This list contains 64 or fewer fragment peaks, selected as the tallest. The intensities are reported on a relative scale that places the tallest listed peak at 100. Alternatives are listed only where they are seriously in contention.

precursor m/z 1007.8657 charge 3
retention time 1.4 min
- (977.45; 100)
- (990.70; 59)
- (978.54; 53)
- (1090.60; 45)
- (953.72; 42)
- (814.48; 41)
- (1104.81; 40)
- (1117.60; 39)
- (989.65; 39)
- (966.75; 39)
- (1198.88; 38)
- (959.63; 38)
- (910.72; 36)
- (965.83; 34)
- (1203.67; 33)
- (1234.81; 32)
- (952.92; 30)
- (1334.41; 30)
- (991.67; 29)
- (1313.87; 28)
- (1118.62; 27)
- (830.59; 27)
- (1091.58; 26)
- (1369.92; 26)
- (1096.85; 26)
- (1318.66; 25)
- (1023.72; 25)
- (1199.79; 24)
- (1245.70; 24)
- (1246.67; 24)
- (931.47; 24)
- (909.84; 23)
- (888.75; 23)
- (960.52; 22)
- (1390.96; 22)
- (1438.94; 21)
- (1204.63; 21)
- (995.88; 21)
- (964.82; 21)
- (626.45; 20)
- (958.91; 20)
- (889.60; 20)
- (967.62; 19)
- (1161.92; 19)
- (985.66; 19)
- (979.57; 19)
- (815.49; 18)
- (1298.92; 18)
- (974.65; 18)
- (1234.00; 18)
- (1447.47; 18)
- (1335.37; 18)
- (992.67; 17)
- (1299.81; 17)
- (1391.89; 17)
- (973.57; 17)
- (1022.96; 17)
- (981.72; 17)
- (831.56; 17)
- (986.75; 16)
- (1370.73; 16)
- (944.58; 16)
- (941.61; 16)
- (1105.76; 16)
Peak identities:
y7	814.48
y8 +Y	977.45
y9 +L	1090.60
y10 +L	1203.67
y11 +D	1318.66
y19^2+	1096.85
y21^2+ +GF	1198.88
y23^2+ +EA	1298.92
y24^2+ +A	1334.41
y25^2+ +L	1390.96
y26^2+ +L	1447.47
b6	626.45
b8 +GF	830.59
b9 +T	931.47
b11 +AD	1117.60
b12 +K	1245.70
b18^2+	966.75
b20^2+ +LY	1104.81
b25^2+	1369.92
a10	974.65
y7 M+1	815.49
b8 M+1	831.56
y8 M+1	978.54
y9 M+1	1091.58
b11 M+1	1118.62
y10 M+1	1204.63
b12 M+1	1246.67
Plausible peptides:
1. KLLAEAGFTADKPLTFDLLYNTSDLHK: 99%
Modifications: none | Elemental formula: C139H217N33O42 | Bond coverage: 15 of 26 | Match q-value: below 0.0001 | Observed mass: 3020.575 Da

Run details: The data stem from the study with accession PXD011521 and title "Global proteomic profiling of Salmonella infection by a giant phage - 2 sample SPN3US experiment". Enzyme: trypsin. The measurements were made on LTQ Orbitrap Velos. Fragment masses are of low resolution, good to about 0.5 m/z.